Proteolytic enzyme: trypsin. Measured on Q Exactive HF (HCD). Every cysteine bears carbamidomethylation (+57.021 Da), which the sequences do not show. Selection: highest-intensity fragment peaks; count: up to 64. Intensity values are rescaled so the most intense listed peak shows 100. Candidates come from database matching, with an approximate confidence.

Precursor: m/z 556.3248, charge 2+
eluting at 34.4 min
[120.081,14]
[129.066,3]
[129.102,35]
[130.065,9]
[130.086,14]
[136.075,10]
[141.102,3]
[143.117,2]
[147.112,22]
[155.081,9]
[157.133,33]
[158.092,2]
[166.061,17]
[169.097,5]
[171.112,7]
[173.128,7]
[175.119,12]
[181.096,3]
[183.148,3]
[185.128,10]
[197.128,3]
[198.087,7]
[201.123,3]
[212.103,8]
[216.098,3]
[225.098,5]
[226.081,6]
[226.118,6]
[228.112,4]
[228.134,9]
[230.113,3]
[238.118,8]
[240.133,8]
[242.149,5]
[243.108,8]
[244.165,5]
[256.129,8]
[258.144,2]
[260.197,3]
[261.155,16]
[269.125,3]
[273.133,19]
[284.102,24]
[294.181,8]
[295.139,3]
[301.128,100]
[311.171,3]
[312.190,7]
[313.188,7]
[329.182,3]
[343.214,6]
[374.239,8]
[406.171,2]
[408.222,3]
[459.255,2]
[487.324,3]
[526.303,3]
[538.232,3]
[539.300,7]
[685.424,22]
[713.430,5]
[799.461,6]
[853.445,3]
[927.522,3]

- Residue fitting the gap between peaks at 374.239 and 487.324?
  Taking the difference yields 113.085, in agreement with leucine or isoleucine (L/I), residue mass 113.084.

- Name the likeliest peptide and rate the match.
  1. AIQNPTLINK (confidence 99%)

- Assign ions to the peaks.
  y1-H2O at 129.102 | y1-NH3 at 130.086 | y1 at 147.112 | a2 at 157.133 | b2 at 185.128 | y2 at 261.155 | PTL-H2O internal at 294.181 | PTL internal at 312.190 | b3 at 313.188 | y6^2+ at 343.214 | y3 at 374.239 | y4 at 487.324 | y6 at 685.424 | y7 at 799.461 | y8 at 927.522

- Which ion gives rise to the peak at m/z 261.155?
  It is y2 at m/z 261.155: the last 2 residues (NK), charge 1+.

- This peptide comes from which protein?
  Transcription factor Sp2 (Sp2, Q9D2H6), residues 113 to 122.

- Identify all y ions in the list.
  y1, y2, y3, y4, y6, y7 and y8.